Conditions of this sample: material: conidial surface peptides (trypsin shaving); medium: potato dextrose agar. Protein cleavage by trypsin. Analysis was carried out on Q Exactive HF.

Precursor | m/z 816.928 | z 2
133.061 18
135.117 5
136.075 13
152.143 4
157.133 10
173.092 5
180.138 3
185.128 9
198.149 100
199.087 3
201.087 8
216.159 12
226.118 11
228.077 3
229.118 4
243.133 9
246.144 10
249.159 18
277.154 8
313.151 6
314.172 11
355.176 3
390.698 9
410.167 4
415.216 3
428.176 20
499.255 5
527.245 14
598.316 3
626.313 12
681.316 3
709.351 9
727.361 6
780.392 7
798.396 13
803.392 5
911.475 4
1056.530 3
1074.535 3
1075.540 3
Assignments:
| m/z | ion |
|---|---|
| 133.061 | y1 +N |
| 246.144 | y2 +L |
| 277.154 | b2 +YL |
| 803.392 | b7 |
| 1074.535 | b10 +VTA |
| 229.118 | y2-NH3 |
| 1056.530 | b10-H2O |
| 249.159 | a2 |
| 313.151 | int(PQS) |
| 314.172 | int(DVV) |
| 415.216 | int(DVVT) |
| 428.176 | int(PQSD) |
| 527.245 | int(PQSDV) |
| 626.313 | int(PQSDVV) |
| 136.075 | imm(Y) |
| 1075.540 | b10 13C |
Likeliest peptide: YLPQSDVVTAIEALN
Posterior probability: 90%
Elemental formula: C73H117N17O25
Monoisotopic mass: 1631.8407 Da
Bond coverage: 5 of 14
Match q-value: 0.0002
From protein: Probable glucan 1,3-beta-glucosidase A (exgA, Q4WK60)
Residues the ladder does not order: Y1-L2, P3-V7, V8-A10, I11-A13